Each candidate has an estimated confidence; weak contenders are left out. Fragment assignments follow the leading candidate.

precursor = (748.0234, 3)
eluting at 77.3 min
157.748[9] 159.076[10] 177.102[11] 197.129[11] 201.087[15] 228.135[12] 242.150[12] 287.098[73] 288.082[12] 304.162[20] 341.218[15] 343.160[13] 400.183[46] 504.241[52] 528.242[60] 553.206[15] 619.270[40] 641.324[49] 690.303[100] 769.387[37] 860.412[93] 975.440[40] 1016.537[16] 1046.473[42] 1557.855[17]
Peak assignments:
| m/z | ion |
|---|---|
| 201.087 | internal-AE |
| 228.135 | internal-QV |
| 242.150 | internal-LQ |
| 287.098 | b2 |
| 304.162 | y2 |
| 341.218 | internal-LQV |
| 400.183 | b3 |
| 504.241 | y4 |
| 528.242 | b4 |
| 619.270 | y5 |
| 641.324 | b5 |
| 690.303 | y6 |
| 769.387 | b6 |
| 860.412 | y8 |
| 975.440 | y9 |
| 1046.473 | y10 |
Best match: [+57.0215]-NDLQLQVQAEADGLADAEER, 0.75
Neutral mass: 2241.048 Da

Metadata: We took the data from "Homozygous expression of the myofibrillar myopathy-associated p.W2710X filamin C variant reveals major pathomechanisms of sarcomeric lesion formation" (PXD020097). The biological material was derived from Mus musculus. Recorded for this sample: material: soleus muscle fiber sarcoplasm, laser-microdissected; extract: tryptic digest. Proteolytic enzyme: trypsin. Instrument = Q Exactive.